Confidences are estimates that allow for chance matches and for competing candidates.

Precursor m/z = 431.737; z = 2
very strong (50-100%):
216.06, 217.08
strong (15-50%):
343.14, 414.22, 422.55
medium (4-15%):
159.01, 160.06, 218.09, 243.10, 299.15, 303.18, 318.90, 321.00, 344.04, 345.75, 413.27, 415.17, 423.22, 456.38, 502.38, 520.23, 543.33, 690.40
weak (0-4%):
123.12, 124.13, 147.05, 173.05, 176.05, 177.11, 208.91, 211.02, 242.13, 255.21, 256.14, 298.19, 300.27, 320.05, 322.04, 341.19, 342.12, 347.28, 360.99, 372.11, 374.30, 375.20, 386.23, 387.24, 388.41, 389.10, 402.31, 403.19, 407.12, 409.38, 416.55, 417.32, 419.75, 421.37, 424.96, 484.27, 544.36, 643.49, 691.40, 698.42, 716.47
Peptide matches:
1. GDFSIPVK, 0.99
Molecular formula: C40H63N9O12
Calculated monoisotopic mass: 861.4596 Da
Intensity explained: 26%
Bond coverage: 6 of 7
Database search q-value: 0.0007
Order not fixed by the main ion series: P6-V7
Identified fragments: 147.05 [y1]; 343.14 [y3]; 456.38 [y4]; 543.33 [y5]; 690.40 [y6]; 345.75 [y6²⁺]; 403.19 [y7²⁺]; 173.05 [b2]; 407.12 [b4]; 520.23 [b5]; 389.10 [b4-H2O]; 698.42 [b7-H2O]; 422.55 [precursor-H2O²⁺]; 544.36 [y5 M+1]; 691.40 [y6 M+1]

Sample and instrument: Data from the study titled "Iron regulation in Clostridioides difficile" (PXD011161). The analysed material came from Clostridioides difficile 050-P50-2011. The study examines how Clostridioides difficile adapts to iron limitation and what role the ferric uptake regulator Fur plays, using transcriptomics, proteomics and metabolomics. Wild type and a fur mutant were grown in minimal medium with low (0.2 µM) or high (15 µM) iron and harvested in exponential phase. The sample: material: cells (cytoplasmic proteome); genotype: wild type; treatment: high iron; dose: 15 µM iron; time: exponential growth phase; medium: Clostridium difficile minimal medium (CDMM). The digest was prepared with trypsin. MS/MS on LTQ Orbitrap Elite, fragmentation by CID. Fragment masses are of low resolution, good to about 0.5 m/z.